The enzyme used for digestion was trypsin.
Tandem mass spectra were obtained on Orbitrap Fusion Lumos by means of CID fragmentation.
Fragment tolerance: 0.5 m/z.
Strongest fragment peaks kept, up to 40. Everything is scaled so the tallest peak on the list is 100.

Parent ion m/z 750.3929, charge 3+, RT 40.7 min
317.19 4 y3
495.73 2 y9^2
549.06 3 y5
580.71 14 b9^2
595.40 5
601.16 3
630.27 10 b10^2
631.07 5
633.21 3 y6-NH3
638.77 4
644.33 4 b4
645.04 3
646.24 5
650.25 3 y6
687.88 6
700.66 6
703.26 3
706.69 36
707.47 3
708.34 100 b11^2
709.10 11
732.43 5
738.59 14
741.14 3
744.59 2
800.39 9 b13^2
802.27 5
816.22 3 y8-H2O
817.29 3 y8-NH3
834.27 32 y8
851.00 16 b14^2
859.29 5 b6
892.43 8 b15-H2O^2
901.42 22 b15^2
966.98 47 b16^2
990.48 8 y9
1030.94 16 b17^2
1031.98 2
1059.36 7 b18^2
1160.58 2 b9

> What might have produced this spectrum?
(+229.16)-TITVSQDEGVRPSTTMQGL, confident, 99%

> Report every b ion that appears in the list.
b4, b6, b9, b10, b11, b13, b14, b15, b16, b17 and b18.